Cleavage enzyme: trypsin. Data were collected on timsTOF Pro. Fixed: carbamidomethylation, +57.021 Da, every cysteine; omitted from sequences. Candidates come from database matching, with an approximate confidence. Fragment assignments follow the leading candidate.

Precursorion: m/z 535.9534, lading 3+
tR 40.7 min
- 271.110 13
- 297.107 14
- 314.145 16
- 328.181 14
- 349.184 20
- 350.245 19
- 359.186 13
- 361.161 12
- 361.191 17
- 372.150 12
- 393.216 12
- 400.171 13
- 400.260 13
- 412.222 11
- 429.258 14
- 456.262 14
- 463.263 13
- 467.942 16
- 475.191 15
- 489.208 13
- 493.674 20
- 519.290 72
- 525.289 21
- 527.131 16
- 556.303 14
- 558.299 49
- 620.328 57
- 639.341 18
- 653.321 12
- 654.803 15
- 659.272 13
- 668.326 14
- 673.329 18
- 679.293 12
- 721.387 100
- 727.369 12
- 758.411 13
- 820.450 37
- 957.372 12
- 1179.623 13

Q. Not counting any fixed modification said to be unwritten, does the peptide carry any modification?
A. None to report.

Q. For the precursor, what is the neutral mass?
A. By the relation M = (m/z − 1.00728) × 3, M is 1604.838 Da.

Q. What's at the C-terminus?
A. R, arginine.

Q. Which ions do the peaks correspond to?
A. y(3) +SSR (349.184), y(5) +GL (519.290), y(6) +T (620.328), y(7) +T (721.387), y(7)^2 (361.191), y(8) +V (820.450), b(4) (429.258), b(5) +E (558.299), b(6) +D (673.329)

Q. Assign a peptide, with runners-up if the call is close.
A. VVMVEDIVTTGLSSR
Confidence: 0.99
Other contenders: none

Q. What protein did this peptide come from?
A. Orotate phosphoribosyltransferase (pyrE, B8H621), residues 112 to 126.

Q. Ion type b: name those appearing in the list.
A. b4, b5 and b6.

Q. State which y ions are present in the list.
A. y3, y5, y6, y7 and y8.

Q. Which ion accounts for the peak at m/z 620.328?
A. m/z 620.328: y(6), the last 6 residues (TGLSSR), charge 1+.